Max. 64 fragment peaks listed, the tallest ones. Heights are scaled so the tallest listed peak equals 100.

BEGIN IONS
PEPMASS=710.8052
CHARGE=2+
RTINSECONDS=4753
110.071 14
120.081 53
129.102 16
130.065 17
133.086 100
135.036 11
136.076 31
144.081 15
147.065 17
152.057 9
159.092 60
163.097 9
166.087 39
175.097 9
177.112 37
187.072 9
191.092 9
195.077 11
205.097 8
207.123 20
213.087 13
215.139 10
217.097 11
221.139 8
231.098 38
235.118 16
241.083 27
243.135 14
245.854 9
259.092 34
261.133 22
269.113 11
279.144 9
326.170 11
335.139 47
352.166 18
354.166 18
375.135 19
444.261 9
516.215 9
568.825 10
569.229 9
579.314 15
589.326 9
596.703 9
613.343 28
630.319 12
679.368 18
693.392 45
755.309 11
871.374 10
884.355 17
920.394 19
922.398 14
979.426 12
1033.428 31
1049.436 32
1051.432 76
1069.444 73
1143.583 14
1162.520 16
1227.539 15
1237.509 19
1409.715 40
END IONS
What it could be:
1) EEIESQHSEWF, probability 99%
Mods: none; Molecular formula: C63H85N15O23; Monoisotopic mass: 1419.5943 Da; Error: +1.1 ppm; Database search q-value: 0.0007
Explained peaks: 110.071 (imm. H); 120.081 (imm. F); 159.092 (imm. W); 166.087 (y(1)+); 215.139 (int(EI-CO)); 231.098 (a(2)+); 241.083 (b(2)-H2O+); 243.135 (int(EI)); 259.092 (b(2)+); 352.166 (y(2)+); 354.166 (b(3)-H2O+); 516.215 (y(8)-H2O++); 920.394 (y(7)+); 922.398 (b(8)-H2O+); 1049.436 (y(8)+); 1051.432 (b(9)-H2O+); 1069.444 (b(9)+); 1162.520 (y(9)+); 1237.509 (b(10)-H2O+)

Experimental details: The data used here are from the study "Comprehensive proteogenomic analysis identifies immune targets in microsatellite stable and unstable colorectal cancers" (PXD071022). Sample organism: Homo sapiens. The sample: material: primary tumor tissue (sigmoid colon); clinical group: colon adenocarcinoma; extract: HLA class I peptides (W6/32 immunoprecipitation). A protease was not used on the sample before the peptides were measured. Data acquired on Orbitrap Ascend.